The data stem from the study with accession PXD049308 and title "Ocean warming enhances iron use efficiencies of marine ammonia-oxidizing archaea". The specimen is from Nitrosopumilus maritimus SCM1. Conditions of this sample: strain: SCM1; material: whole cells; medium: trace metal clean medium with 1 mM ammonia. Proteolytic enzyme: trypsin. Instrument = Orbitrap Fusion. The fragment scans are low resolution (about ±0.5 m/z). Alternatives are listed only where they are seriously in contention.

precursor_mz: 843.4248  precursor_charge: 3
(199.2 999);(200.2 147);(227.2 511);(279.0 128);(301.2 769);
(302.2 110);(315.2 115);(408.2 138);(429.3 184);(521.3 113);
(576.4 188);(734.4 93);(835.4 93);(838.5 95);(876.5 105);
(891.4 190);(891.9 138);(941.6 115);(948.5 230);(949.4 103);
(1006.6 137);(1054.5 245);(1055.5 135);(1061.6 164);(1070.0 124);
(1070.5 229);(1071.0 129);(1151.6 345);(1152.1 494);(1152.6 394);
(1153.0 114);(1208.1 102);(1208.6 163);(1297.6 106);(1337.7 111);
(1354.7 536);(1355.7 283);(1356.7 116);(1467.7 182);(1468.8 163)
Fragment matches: y3 at 301.2; y4 at 429.3; y5 at 576.4; y7 at 838.5; y9 at 1054.5; y11 at 1297.6; y12 at 1354.7; y13 at 1467.7; y13++ at 734.4; y16++ at 891.4; y19++ at 1070.0; y20++ at 1151.6; y21++ at 1208.1; b2 at 227.2; b8 at 948.5; b9 at 1061.6; a2 at 199.2; b8 isotope at 949.4; y9 isotope at 1055.5; y12 isotope at 1355.7; y13 isotope at 1468.8
Putative peptide: ILYDELSNLLGNESEFDFKPGK
Match probability: 99%
Not ruled out: none
Modified residues: none
Formula: C115H174N26O38
Calculated monoisotopic mass: 2527.2482 Da
Precursor mass error: +1.7 ppm
Matched intensity: 65%
Cleavages seen: 13 of 21
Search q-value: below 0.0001
Protein match: Signal recognition particle 54 kDa protein (srp54, A9A214)
Protein positions: 77-98
Measured neutral mass: 2527.253 Da
Order not shown by the fragments: D4-L6, S7-N8, N12-E13, S14-E15, F16-D17, P20-K22